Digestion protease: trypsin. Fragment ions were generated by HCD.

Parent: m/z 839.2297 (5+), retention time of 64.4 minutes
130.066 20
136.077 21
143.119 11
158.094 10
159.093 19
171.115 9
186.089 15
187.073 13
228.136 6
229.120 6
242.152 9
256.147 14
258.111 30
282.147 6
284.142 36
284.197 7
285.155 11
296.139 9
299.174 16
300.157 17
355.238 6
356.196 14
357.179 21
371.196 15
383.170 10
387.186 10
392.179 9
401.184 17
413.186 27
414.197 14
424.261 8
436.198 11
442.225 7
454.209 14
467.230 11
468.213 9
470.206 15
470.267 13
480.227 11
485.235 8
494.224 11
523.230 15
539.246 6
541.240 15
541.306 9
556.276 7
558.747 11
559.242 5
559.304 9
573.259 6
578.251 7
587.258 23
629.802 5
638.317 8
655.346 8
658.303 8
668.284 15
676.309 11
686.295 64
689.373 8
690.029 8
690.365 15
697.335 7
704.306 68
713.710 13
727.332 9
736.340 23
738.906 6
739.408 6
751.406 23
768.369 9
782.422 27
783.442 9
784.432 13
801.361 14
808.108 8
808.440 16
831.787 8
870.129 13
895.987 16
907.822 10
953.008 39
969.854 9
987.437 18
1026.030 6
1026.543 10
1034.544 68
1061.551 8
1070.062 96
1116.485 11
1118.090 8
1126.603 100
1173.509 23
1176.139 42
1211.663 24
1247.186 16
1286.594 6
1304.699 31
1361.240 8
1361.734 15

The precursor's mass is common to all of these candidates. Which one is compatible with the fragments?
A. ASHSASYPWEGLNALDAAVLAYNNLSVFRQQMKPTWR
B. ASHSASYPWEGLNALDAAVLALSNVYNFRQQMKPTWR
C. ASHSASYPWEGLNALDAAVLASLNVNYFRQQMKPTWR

A, sequence ASHSASYPWEGLNALDAAVLAYNNLSVFRQQMKPTWR. Count of matched b and y ions: 37 for A, 33 for B and 33 for C.

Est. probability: 0.99
Peak assignments: y18(2+) at 1126.603 | y17(2+) at 1070.062 | y16(2+) at 1034.544 | b7 at 704.306 | b7-18 at 686.295 | y19(2+) at 1176.139 | y15(2+) at 953.008 | int. PW at 284.142 | y22(2+) at 1304.699 | int. DAA at 258.111 | y12(2+) at 782.422 | int. PWE at 413.186 | y20(2+) at 1211.663 | y18(3+) at 751.406 | b11 at 1173.509 | b14(2+) at 736.340 | b11(2+) at 587.258 | Y immonium at 136.077 | int. DAAV at 357.179 | W immonium at 159.093 | b9 at 987.437 | b8(2+) at 401.184 | int. EGL at 300.157 | int. LNA at 299.174 | y21(2+) at 1247.186 | y14(2+) at 895.987 | y20(3+)+i at 808.440 | y23(2+)+i at 1361.734 | b6 at 541.240 | y16(3+)+i at 690.365 | int. ALDA at 371.196 | int. PWEG at 470.206 | b6-18 at 523.230 | int. NA at 186.089 | int. PW-28 at 256.147 | b5 at 454.209 | int. GLNA at 356.196 | b8 at 801.361 | int. EG at 187.073 | y19(3+) at 784.432 | y17(3+) at 713.710 | y22(3+) at 870.129 | b9(2+) at 494.224 | b10(2+) at 558.747 | a7 at 676.309 | b10 at 1116.485 | b5-18 at 436.198 | int. GL-28 at 143.119 | b4 at 383.170 | y23(3+) at 907.822 | y1-17 at 158.094 | b8-18(2+) at 392.179 | int. AAV at 242.152 | b14-18(2+) at 727.332 | int. GL at 171.115 | b3 at 296.139 | y4 at 559.304 | y20(3+) at 808.108 | y10(2+) at 689.373 | y21(3+) at 831.787 | y17-17(2+) at 1061.551 | y23(2+) at 1361.240 | y16(3+) at 690.029 | y18-17(2+) at 1118.090 | b11-18(2+) at 578.251 | int. PWEGLN at 697.335 | y11(2+)+i at 739.408 | int. LN at 228.136 | y11(2+) at 738.906 | y16-17(2+) at 1026.030 | int. LD at 229.120 | int. EGL-18 at 282.147 | int. AAVL at 355.238 | b12 at 1286.594